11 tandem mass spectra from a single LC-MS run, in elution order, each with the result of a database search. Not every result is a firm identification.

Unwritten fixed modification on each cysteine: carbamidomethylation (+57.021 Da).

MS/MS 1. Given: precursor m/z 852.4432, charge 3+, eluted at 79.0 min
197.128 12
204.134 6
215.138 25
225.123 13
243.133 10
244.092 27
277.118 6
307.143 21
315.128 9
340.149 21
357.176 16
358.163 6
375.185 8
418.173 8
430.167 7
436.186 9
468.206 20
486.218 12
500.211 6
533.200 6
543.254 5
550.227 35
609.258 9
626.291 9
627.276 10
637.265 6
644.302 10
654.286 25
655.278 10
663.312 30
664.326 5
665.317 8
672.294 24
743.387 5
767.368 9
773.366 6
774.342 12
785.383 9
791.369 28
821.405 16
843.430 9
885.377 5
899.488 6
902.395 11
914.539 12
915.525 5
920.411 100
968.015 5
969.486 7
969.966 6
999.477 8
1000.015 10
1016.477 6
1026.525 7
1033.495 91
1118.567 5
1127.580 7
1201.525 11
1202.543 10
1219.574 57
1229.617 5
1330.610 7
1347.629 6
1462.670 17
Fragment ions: none made
Sequences that fit: unidentified

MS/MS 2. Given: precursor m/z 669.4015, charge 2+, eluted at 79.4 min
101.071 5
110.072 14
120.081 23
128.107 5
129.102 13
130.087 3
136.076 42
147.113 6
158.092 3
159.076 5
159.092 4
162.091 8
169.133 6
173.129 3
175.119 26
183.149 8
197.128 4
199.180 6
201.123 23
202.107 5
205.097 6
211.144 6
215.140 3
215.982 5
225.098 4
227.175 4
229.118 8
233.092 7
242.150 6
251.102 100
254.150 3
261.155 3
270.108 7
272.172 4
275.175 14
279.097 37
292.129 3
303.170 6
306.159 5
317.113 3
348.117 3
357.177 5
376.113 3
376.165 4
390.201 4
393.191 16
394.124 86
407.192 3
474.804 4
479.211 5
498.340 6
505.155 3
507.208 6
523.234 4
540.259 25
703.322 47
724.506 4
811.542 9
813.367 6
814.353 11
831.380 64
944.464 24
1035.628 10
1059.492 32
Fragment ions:
* 175.119 = y1+ +R
* 498.340 = y4+ +PII
* 724.506 = y6+ +LL
* 811.542 = y7+ +S
* 474.804 = y8++ +H
* 1035.628 = y9+ +S
* 303.170 = b2+ +(+26)-IY
* 390.201 = b3+ +S
* 158.092 = y1-NH3+
* 275.175 = a2+
* 110.072 = Imm-H
* 136.076 = Imm-Y
Sequences that fit:
1. (+26)-IYSHSLLPIIR - about even

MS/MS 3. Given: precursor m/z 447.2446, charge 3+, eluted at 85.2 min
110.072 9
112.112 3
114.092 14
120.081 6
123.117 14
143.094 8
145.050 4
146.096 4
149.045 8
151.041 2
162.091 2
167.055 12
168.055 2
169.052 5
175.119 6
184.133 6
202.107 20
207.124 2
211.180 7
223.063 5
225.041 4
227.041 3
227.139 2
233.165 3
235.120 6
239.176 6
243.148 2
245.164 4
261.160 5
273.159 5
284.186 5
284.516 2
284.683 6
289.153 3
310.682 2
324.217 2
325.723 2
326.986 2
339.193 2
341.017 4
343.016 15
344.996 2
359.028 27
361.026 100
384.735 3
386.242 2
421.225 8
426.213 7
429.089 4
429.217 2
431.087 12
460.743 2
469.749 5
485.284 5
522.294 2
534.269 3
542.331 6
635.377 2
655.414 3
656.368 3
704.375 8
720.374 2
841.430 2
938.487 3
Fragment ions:
* 175.119 = y1+ +R
* 534.269 = y4+ +IMD
* 704.375 = y6+ +GL
* 841.430 = y7+ +H
* 421.225 = y7++
* 938.487 = y8+ +P
* 469.749 = y8++
* 289.153 = b2+ +(ac)-VF
* 460.743 = y8-H2O++
* 114.092 = a1+
* 261.160 = a2+
* 110.072 = Imm-H
* 120.081 = Imm-F
Sequences that fit:
1. (ac)-VFIPHGLIMDR - more likely than not

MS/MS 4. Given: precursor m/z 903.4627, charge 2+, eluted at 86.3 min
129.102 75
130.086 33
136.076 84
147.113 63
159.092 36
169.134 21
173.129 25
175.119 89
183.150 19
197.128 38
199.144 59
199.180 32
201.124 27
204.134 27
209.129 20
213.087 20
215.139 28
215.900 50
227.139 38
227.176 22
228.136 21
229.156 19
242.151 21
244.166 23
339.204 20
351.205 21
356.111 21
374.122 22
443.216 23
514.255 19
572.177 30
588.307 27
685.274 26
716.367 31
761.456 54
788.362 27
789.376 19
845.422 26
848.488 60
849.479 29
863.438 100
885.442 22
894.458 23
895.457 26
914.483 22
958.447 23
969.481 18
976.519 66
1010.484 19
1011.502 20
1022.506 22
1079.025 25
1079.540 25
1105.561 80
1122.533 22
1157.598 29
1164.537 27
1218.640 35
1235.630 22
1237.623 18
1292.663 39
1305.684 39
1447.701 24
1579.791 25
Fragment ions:
* 147.113 = y1+ +K
* 761.456 = y6+
* 848.488 = y7+ +S
* 1235.630 = y10+ +CNL
* 1292.663 = y11+ +G
* 1579.791 = y14+ +TDA
* 227.139 = b2+ +(ac)-AL
* 443.216 = b4+ +TD
* 514.255 = b5+ +A
* 958.447 = b9+
* 129.102 = y1-H2O+
* 130.086 = y1-NH3+
* 1218.640 = y10-NH3+
* 209.129 = b2-H2O+
* 199.144 = a2+
* 894.458 = precursor-H2O++
* 339.204 = internal PLQ
* 136.076 = Imm-Y
Sequences that fit:
1. (ac)-ALTDAGCNLSPLQYIK - less likely

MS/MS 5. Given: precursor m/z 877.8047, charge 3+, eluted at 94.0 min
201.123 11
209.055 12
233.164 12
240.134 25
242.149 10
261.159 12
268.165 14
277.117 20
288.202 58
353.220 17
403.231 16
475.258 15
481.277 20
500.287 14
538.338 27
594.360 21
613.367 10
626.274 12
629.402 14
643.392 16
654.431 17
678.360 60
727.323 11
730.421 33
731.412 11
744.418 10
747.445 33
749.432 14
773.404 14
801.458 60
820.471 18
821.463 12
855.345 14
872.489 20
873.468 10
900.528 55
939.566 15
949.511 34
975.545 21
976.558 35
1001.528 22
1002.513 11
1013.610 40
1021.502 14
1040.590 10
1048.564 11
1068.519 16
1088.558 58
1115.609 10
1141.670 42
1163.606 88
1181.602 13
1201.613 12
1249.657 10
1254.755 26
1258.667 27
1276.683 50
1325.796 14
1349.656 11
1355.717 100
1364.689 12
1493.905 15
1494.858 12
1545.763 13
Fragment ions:
* 288.202 = y2+ +LR
* 403.231 = y3+ +D
* 629.402 = y5+ +LL
* 744.418 = y6+ +D
* 872.489 = y7+ +Q
* 1001.528 = y8+ +E
* 1088.558 = y9+ +S
* 1258.667 = y11+ +GL
* 1355.717 = y12+ +P
* 678.360 = y12++
* 538.338 = b5+
* 749.432 = b7+ +PN
* 820.471 = b8+ +A
* 949.511 = b9+ +E
* 475.258 = b9++
* 1163.606 = b11+ +VD
* 1276.683 = b12+ +L
* 261.159 = b5-NH3++
* 731.412 = b7-H2O+
* 201.123 = internal LS
* 268.165 = internal LPG
* 626.274 = internal PNAEVD
Sequences that fit:
1. (+26)-KGVNLPNAEVDLPGLSEQDLLDLR - about even

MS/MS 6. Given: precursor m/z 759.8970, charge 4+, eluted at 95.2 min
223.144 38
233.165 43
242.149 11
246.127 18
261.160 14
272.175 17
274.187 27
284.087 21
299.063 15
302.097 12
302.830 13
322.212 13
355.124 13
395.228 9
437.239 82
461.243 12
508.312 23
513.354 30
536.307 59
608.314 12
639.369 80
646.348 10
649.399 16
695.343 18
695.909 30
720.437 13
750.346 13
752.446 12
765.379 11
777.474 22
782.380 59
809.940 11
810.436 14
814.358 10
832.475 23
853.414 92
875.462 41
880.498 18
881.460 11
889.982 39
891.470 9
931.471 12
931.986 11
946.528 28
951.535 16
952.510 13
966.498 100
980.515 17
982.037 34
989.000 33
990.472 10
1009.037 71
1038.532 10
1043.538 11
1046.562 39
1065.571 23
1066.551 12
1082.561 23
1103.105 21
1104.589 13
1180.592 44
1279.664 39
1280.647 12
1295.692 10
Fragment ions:
* 513.354 = y4+
* 639.369 = y11++
* 695.909 = y12++ +L
* 752.446 = y13++ +I
* 832.475 = y14++ +C
* 889.982 = y15++ +D
* 946.528 = y16++ +L
* 982.037 = y17++ +A
* 1046.562 = y18++ +E
* 1103.105 = y19++ +L
* 302.097 = b3+ +(ac)-DGS
* 881.460 = y15-NH3++
* 284.087 = b3-H2O+
* 355.124 = b4-H2O+
* 814.358 = b9-H2O+
Sequences that fit:
1. (ac)-DGSASGTTLLEALDCILPPTRPTDKPLR - less likely

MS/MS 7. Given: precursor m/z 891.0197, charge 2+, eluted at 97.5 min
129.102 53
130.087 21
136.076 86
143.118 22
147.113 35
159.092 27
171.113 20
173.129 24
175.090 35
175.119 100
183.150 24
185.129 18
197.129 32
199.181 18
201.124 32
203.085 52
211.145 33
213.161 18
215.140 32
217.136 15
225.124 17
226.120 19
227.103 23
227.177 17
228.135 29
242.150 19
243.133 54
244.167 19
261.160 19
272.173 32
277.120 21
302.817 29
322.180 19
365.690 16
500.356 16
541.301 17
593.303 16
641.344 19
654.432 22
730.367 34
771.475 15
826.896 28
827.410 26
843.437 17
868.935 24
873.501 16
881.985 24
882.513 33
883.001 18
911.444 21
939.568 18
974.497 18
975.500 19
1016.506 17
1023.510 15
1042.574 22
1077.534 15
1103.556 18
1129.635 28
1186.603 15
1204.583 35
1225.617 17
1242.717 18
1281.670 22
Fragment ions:
* 175.119 = y1+ +R
* 500.356 = y4+ +VIL
* 771.475 = y7+ +AAE
* 1042.574 = y10+ +AAE
* 1129.635 = y11+ +S
* 1242.717 = y12+ +L
* 541.301 = b10++
* 1281.670 = b12+ +AE
* 641.344 = b12++
* 882.513 = precursor-NH3++
Sequences that fit:
1. (ac)-RQVLLSAAEAAEVILR - less likely

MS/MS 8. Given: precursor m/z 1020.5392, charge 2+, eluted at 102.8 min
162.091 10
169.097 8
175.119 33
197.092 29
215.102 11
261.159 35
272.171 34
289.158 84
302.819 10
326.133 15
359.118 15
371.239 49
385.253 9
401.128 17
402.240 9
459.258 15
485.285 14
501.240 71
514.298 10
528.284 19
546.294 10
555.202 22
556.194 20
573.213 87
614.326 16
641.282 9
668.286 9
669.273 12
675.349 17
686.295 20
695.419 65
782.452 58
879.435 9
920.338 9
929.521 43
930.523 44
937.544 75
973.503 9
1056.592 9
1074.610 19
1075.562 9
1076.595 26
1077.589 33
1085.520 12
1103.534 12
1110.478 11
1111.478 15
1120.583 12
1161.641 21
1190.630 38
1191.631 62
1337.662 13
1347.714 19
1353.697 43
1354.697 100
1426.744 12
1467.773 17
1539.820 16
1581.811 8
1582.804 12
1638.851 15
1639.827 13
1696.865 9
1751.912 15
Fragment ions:
* 175.119 = y1+ +R
* 501.240 = y4+ +PDN
* 614.326 = y5+ +I
* 937.544 = y8+ +PLL
* 1074.610 = y9+ +H
* 1161.641 = y10+ +S
* 1347.714 = y11+ +W
* 1581.811 = y13+ +SF
* 1638.851 = y14+ +G
* 289.158 = b2+ +(+26)-VY
* 402.240 = b3+ +I
* 459.258 = b4+ +G
* 546.294 = b5+ +S
* 879.435 = b7+ +FW
* 1103.534 = b9+ +SH
* 1426.744 = b12+ +PLL
* 1539.820 = b13+ +I
* 1751.912 = b15+ +PD
* 1056.592 = y9-H2O+
* 528.284 = b5-H2O+
* 675.349 = b6-H2O+
* 1085.520 = b9-H2O+
* 261.159 = a2+
* 1582.804 = y13+ isotope
Sequences that fit:
1. (+26)-VYIGSFWSHPLLIPDNR - more likely than not

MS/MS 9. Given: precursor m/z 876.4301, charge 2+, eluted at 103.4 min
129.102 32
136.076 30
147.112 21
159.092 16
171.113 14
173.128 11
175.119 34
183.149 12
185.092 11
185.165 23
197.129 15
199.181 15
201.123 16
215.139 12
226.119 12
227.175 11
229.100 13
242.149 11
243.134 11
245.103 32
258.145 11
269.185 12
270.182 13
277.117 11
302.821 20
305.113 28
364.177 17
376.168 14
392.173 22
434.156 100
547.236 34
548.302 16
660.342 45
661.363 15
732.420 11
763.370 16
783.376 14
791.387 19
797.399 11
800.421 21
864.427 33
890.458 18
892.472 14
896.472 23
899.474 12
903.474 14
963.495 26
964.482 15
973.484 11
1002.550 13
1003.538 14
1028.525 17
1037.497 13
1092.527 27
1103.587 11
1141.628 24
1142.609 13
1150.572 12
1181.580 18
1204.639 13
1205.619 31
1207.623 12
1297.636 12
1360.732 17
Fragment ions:
* 175.119 = y1+ +R
* 864.427 = y8+
* 963.495 = y9+ +V
* 1092.527 = y10+ +E
* 1205.619 = y11+ +L
* 305.113 = b2+ +(ac)-FD
* 434.156 = b3+ +E
* 547.236 = b4+ +I
* 1141.628 = y11-CH4SO+
* 277.117 = a2+
Sequences that fit:
1. (ac)-FDEILEVSDGIM(ox)VAR - highly likely
Modifications: acetylation on the N-terminus and oxidation on M12
Backbone bonds with an ion: 7 of 14

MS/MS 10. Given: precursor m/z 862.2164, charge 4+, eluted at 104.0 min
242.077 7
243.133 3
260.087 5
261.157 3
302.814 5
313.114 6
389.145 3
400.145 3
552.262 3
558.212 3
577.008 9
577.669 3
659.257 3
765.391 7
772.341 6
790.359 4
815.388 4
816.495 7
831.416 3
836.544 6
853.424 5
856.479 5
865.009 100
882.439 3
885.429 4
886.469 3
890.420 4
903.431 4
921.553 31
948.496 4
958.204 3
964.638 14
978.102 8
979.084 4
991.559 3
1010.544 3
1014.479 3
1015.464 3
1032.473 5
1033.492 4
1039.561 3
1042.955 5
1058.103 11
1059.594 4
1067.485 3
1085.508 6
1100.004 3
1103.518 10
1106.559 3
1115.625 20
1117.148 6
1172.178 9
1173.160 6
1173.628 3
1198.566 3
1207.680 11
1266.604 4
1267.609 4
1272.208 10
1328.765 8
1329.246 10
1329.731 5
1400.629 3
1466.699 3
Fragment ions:
* 836.544 = y7+
* 964.638 = y8+ +K
* 816.495 = y14++
* 865.009 = y15++ +P
* 577.008 = y15+++
* 921.553 = y16++ +L
* 978.102 = y17++ +I
* 1058.103 = y18++ +C
* 1115.625 = y19++ +D
* 1172.178 = y20++ +L
* 1207.680 = y21++ +A
* 1272.208 = y22++ +E
* 1328.765 = y23++ +L
* 260.087 = b3+ +DGS
* 790.359 = b9+
* 903.431 = b10+ +L
* 1032.473 = b11+ +E
* 1103.518 = b12+ +A
* 243.133 = y2-NH3+
* 242.077 = b3-H2O+
* 313.114 = b4-H2O+
* 400.145 = b5-H2O+
* 558.212 = b7-H2O+
* 659.257 = b8-H2O+
* 772.341 = b9-H2O+
* 885.429 = b10-H2O+
* 1014.479 = b11-H2O+
* 1085.508 = b12-H2O+
Sequences that fit:
1. DGSASGTTLLEALDCILPPTRPTDKPLRLPLQ - highly likely
Modifications: only the fixed ones
Backbone bonds with an ion: 13 of 31

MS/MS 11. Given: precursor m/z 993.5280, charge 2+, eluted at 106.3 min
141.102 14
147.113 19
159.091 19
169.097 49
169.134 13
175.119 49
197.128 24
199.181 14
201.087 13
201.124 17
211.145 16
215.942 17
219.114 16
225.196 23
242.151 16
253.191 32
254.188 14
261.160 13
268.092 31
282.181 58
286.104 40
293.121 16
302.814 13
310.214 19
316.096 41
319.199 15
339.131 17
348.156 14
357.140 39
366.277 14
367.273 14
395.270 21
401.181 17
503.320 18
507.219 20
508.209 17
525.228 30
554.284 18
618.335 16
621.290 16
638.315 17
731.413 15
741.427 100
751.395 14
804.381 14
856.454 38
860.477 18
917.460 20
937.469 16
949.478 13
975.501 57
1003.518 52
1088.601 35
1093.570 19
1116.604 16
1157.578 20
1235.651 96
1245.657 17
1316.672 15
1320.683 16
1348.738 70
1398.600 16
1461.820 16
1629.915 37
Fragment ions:
* 147.113 = y1+ +K
* 319.199 = y3+ +AT
* 503.320 = y5+ +AI
* 860.477 = y8+ +EID
* 975.501 = y9+ +D
* 1235.651 = y11+ +FI
* 1348.738 = y12+ +I
* 1461.820 = y13+ +I
* 731.413 = y13++
* 1629.915 = y15+ +PA
* 286.104 = b2+ +(ac)-EN
* 357.140 = b3+ +A
* 525.228 = b5+ +PA
* 638.315 = b6+ +I
* 751.395 = b7+ +I
* 268.092 = b2-H2O+
* 339.131 = b3-H2O+
* 507.219 = b5-H2O+
* 508.209 = b5-NH3+
* 621.290 = b6-NH3+
* 141.102 = internal AP-CO
* 169.097 = internal AP
* 261.160 = internal IF
* 282.181 = internal PAI
Sequences that fit:
1. (ac)-ENAPAIIFIDEIDAIATK - more likely than not

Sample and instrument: The sample originates from Mus musculus. Experimental condition: strain: C57BL/6; material: jejunum enterocytes. The protease here was trypsin. Peptides were fragmented with HCD.